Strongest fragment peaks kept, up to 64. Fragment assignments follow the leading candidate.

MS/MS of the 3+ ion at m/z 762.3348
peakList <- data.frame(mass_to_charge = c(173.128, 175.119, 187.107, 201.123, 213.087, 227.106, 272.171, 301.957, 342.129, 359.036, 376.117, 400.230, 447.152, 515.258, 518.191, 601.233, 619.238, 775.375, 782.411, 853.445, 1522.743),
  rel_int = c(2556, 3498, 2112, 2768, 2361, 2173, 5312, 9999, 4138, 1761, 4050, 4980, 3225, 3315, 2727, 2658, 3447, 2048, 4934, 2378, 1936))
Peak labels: y1 = 175.12; b2 = 213.09; y2 = 272.17; PED internal = 342.13; b3 = 376.12; y3 = 400.23; b4 = 447.15; y4 = 515.26; b5 = 518.19; b6-H2O = 601.23; b6 = 619.24; y6 = 775.38; y7-CH4SO = 782.41
Assignment: DPM(diox)AATPEDFFNAAM(ox)LDQPR
Probability correct: 90%
Elemental formula: C97H145N25O35S2
Monoisotopic mass: 2283.9776 Da
Precursor mass error: +2.2 ppm
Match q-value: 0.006
Measured neutral mass: 2283.983 Da
Stretches of unproven order: D1-P2, P7-A14, M15-L16

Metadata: Organisms in this study: Hordeum vulgare and Rhizopus arrhizus. The sample: treatment: solid-state fermentation with Rhizopus oryzae. The protein sample was treated with trypsin for digestion. Setup: Q Exactive HF, HCD.